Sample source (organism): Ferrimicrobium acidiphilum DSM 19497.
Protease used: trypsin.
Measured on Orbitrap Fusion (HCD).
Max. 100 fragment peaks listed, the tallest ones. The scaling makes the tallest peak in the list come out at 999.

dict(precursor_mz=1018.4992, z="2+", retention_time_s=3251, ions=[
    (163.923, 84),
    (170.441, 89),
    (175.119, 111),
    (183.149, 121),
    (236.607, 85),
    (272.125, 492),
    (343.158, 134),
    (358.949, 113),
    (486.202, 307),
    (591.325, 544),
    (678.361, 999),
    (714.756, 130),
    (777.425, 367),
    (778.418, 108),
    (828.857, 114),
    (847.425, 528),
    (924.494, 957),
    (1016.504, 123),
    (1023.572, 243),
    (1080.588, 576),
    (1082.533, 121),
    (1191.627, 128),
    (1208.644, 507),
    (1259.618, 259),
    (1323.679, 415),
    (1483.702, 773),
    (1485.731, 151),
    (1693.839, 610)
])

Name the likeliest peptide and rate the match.
GVDAPIC(cam)DQGVFVSPFTAR
Estimated confidence: 0.99

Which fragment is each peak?
y6 678.36
y8 924.49
y13 1483.70
y15 1693.84
y10 1080.59
y5 591.33
y15++ 847.43
y11 1208.64
b3 272.13
y12 1323.68
y7 777.43
PIC(cam)D internal 486.20
y9 1023.57
b4 343.16
y11-NH3 1191.63
y1 175.12

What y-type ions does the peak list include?
y1, y5, y6, y7, y8, y9, y10, y11, y12, y13 and y15.